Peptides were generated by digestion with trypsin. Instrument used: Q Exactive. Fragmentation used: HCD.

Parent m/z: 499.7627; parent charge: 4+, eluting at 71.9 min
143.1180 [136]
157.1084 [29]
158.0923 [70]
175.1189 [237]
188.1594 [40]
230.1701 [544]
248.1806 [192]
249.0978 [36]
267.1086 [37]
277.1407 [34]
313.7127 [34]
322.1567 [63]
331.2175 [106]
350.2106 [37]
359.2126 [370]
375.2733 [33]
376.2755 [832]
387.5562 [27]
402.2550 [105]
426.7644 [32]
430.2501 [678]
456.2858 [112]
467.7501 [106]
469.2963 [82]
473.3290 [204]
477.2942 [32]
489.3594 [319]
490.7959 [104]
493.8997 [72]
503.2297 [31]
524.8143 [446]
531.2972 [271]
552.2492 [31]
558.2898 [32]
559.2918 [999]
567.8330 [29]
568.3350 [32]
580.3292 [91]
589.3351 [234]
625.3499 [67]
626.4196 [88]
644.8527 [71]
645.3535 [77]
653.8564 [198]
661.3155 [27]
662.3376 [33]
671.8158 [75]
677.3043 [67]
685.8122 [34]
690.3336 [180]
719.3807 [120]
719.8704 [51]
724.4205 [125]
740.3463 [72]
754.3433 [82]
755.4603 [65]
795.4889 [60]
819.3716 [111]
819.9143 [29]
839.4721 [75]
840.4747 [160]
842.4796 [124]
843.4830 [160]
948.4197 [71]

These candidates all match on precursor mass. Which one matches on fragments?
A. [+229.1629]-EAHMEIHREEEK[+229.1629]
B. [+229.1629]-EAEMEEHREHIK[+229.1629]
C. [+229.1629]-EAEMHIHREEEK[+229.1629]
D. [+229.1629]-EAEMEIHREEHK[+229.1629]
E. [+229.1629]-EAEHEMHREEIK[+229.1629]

It is B, [+229.1629]-EAEMEEHREHIK[+229.1629]. Number of matched b and y ions: 3 for A, 20 for B, 7 for C, 9 for D and 8 for E.

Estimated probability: 99%
Annotated peaks:
  376.2755 y(1)
  489.3594 y(2)
  626.4196 y(3)
  313.7127 y(3)^2
  755.4603 y(4)
  456.2858 y(5)^2
  524.8143 y(6)^2
  350.2106 y(6)^3
  589.3351 y(7)^2
  653.8564 y(8)^2
  719.3807 y(9)^2
  359.2126 b(1)
  430.2501 b(2)
  559.2918 b(3)
  690.3336 b(4)
  819.3716 b(5)
  948.4197 b(6)
  685.8122 b(9)^2
  754.3433 b(10)^2
  503.2297 b(10)^3
  580.3292 y(7)-H2O^2
  644.8527 y(8)-H2O^2
  677.3043 b(9)-NH3^2
  331.2175 a(1)
  402.2550 a(2)
  531.2972 a(3)
  662.3376 a(4)
  249.0978 internal EH-H2O
  267.1086 internal EH
  552.2492 internal EEHR
  230.1701 intact tag
  645.3535 y(8)-H2O^2 13C